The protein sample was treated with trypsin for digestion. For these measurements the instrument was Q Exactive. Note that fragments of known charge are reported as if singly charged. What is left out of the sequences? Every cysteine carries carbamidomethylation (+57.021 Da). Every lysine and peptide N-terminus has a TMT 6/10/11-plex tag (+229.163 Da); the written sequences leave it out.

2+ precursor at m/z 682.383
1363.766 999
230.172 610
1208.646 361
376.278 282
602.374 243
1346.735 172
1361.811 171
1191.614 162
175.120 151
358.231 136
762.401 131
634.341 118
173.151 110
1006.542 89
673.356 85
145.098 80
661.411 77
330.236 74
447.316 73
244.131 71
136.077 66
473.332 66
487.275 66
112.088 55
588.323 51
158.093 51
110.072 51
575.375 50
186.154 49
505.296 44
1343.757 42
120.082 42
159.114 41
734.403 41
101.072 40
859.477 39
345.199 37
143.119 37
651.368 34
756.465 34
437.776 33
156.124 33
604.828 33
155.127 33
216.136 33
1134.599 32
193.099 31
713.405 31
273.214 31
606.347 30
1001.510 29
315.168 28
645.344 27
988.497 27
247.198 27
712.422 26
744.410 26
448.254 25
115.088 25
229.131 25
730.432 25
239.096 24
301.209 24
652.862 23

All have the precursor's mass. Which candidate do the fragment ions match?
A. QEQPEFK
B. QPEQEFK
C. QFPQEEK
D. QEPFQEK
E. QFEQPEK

QFEQPEK, option E.

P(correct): 0.98
Annotation:
- prec, 1363.766
- intact tag, 230.172
- y(1), 376.278
- y(3), 602.374
- b(1), 358.231
- b(4), 762.401
- b(3), 634.341
- y(6), 1006.542
- a(1), 330.236
- b(2), 505.296
- imm F, 120.082
- a(4), 734.403
- imm Q, 101.072
- y(5), 859.477
- y(4)-NH3, 713.405
- a(3), 606.347
- b(6), 988.497
- y(4)-H2O, 712.422
- y(4), 730.432